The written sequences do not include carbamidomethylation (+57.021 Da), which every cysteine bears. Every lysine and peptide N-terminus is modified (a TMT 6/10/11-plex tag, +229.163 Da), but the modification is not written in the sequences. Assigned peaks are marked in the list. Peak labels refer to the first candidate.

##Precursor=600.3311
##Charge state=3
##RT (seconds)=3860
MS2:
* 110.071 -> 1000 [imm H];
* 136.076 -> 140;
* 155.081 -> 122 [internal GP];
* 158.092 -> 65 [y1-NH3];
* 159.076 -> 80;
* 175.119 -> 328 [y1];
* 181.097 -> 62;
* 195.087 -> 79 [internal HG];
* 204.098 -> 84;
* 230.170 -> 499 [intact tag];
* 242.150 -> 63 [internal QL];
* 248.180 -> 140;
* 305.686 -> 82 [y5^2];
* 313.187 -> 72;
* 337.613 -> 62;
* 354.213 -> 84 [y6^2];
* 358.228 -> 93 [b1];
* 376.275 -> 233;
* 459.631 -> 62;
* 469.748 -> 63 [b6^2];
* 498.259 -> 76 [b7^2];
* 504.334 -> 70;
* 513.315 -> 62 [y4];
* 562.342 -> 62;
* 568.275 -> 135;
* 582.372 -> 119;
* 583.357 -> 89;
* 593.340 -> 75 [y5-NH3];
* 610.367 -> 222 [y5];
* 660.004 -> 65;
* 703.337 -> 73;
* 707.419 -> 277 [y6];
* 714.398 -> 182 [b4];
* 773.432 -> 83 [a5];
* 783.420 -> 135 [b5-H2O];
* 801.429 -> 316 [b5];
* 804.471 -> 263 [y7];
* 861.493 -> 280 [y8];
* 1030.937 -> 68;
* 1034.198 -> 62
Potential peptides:
1. QQDLSHGPPPPQLR (prob. 99%)
Calculated mass: 1797.9689 Da
Precursor error: +1.4 ppm
Intensity explained: 73%
Bonds covered: 9 of 13
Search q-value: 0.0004
Order not shown by the fragments: Q2-L4, P11-L13

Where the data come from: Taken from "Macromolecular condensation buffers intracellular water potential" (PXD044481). Species of origin: Mus musculus. The digesting enzyme was trypsin. Spectra were acquired by HCD fragmentation; the instrument was Q Exactive.